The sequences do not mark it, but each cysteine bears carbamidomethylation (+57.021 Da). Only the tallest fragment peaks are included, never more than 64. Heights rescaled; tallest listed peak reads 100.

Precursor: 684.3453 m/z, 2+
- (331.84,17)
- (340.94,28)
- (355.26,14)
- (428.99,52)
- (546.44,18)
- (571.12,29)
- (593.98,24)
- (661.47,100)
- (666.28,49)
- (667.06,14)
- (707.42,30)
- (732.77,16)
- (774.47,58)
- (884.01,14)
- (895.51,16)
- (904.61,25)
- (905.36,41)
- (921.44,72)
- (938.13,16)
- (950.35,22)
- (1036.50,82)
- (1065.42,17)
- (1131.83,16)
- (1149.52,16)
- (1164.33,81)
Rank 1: AFLDFLDQDVGK, probability 0.99
Molecular formula: C63H94N14O20; Calculated mass: 1366.6769 Da; Precursor error: -0.6 ppm; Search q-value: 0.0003; Precursor neutral mass: 1366.676 Da
Fragment matches: 661.47: y6; 1036.50: y9; 1164.33: b10; 921.44: y8; 774.47: y7; 428.99: b4-H2O; 707.42: b6; 593.98: b5; 950.35: b8; 546.44: y5; 1065.42: b9; 1149.52: y10

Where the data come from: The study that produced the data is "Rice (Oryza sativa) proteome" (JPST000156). The sample under study is from Oryza sativa. Sample details: material: undifferentiated cultured cells; extract: tryptic digest. The digestion used trypsin. These spectra were measured on LTQ Orbitrap. Fragment tolerance: 0.5 m/z.